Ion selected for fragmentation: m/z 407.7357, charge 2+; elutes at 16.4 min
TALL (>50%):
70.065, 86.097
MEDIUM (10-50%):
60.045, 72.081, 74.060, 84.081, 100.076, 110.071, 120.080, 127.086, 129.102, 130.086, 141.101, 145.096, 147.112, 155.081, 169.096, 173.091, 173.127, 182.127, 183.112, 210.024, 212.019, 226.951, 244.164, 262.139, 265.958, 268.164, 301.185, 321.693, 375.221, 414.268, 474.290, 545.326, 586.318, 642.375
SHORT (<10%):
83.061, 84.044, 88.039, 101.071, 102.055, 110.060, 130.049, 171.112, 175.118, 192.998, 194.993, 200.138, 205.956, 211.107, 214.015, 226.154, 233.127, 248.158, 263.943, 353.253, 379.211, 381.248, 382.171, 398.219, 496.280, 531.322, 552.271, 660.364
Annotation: 147.11 -> y1 +K, 262.14 -> y2 +D, 375.22 -> y3 +L, 474.29 -> y4 +V, 545.33 -> y5 +A, 642.38 -> y6 +P, 321.69 -> y6++, 173.09 -> b2 +AT, 129.10 -> y1-H2O, 130.09 -> y1-NH3, 155.08 -> b2-H2O, 145.10 -> a2, 268.16 -> internal PAV, 381.25 -> internal PAVL, 70.07 -> Imm-P, 72.08 -> Imm-V, 74.06 -> Imm-T, 84.08 -> Imm-K-NH3, 86.10 -> Imm-L/I, 88.04 -> Imm-D
Rank 1: ATPAVLDK (99%)
Modified residues: none | Calculated monoisotopic mass: 813.4596 Da | Share of listed intensity explained: 50% | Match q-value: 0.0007 | Protein match: Putative Quinol-cytochrome c reductase, FeS subunit, modulated with PRC-barrel (Modular protein) (NITMOv2_0734, A0A0K2G8A8) | Residues: 198-205 | Species: Nitrospira moscoviensis | Measured neutral mass: 813.457 Da | Residues the ladder does not order: A1-T2

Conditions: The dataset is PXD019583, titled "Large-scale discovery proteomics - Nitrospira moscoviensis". The origin of the sample is Nitrospira moscoviensis. Conditions of this sample: run type: fraction series; strain: M-1; genome: NZ_CP011801.1; material: cells; medium: NOB mineral salts medium with nitrite; setting: membrane bioreactor, steady state; extract: soluble protein fraction, high pH reversed-phase fractionated; fraction: high pH fraction 2. Digestion of the proteins employed trypsin. Instrument for these spectra: Q Exactive.